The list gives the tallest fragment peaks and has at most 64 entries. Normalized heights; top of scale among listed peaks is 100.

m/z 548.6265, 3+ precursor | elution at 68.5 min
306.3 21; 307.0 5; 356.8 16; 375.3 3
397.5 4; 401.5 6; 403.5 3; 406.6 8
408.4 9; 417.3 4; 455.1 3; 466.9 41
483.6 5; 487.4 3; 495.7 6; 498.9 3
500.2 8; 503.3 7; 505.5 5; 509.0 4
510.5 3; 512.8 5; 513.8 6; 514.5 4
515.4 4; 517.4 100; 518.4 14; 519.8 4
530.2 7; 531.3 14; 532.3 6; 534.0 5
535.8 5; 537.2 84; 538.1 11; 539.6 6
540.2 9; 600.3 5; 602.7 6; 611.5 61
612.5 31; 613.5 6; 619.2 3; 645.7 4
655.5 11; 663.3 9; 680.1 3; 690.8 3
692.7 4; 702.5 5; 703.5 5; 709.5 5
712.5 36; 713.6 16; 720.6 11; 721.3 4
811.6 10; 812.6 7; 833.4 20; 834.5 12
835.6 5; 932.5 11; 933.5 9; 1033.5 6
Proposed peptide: WDDDSTIVTPIILR
Confidence: 99%
Modified residues: none
Monoisotopic mass: 1642.8566 Da
Explained intensity: 56%
Backbone bonds with an ion: 5 of 13
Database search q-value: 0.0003
Species: Mus musculus
Measured neutral mass: 1642.858 Da
Assigned peaks: 306.3 -> y5^2, 356.8 -> y6^2, 406.6 -> y7^2, 408.4 -> b7-H2O^2, 466.9 -> b8^2, 514.5 -> y4, 517.4 -> b9^2, 611.5 -> y5, 612.5 -> y5 isotope, 619.2 -> b5, 712.5 -> y6, 713.6 -> y6 isotope, 720.6 -> y13-H2O^2, 811.6 -> y7, 812.6 -> y7 isotope, 833.4 -> b7, 834.5 -> b7 isotope, 932.5 -> b8, 1033.5 -> b9

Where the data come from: The biological material was derived from Mus musculus. Sample conditions: run type: fraction series; material: brain; extract: whole proteome, in-gel tryptic digest; fraction: 4. Digested with trypsin. Precursors were fragmented using CID; instrument: LTQ Orbitrap. Expect fragment mass errors of up to 0.5 m/z.